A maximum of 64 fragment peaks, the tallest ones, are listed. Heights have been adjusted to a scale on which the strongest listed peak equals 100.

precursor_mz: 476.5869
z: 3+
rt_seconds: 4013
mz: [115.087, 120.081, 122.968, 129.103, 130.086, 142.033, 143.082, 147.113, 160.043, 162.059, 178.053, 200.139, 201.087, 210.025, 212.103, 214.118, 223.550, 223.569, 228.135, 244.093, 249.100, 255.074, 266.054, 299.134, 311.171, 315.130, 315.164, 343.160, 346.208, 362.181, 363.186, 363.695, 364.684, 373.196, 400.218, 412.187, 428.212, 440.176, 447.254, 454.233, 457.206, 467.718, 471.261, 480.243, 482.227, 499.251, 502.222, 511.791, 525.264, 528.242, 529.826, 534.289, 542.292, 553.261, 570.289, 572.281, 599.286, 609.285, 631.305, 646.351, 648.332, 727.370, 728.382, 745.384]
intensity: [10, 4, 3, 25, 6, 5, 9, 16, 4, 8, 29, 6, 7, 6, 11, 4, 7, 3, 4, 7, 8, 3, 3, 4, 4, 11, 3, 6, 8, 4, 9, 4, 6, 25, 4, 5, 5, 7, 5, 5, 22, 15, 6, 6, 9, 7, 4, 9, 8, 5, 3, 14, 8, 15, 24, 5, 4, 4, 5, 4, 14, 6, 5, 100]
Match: AAAENIIPNSTGAAK
Estimated confidence: 99%
Also possible: none in contention
Mods: none
Mass error: -1.9 ppm
Intensity explained: 66%
Bonds covered: 11 of 14
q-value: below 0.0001
What each peak is: [(147.113, "y1"), (346.208, "y4"), (447.254, "y5"), (534.289, "y6"), (648.332, "y7"), (745.384, "y8"), (373.196, "y8(2+)"), (143.082, "b2"), (214.118, "b3"), (343.160, "b4"), (457.206, "b5"), (570.289, "b6"), (129.103, "y1-H2O"), (130.086, "y1-NH3"), (200.139, "y2-H2O"), (631.305, "y7-NH3"), (727.370, "y8-H2O"), (364.684, "y8-NH3(2+)"), (440.176, "b5-NH3"), (553.261, "b6-NH3"), (115.087, "a2"), (315.164, "a4"), (542.292, "a6"), (201.087, "internal AE"), (212.103, "internal PN"), (228.135, "internal NI"), (244.093, "internal EN"), (299.134, "internal PNS"), (315.130, "internal AEN"), (428.212, "internal AENI"), (528.242, "internal PNSTGA")]

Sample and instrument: Sample from Staphylococcus aureus. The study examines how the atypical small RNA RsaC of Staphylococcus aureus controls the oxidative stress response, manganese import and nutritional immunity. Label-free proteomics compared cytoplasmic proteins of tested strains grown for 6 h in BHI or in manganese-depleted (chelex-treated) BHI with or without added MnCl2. The protease here was trypsin.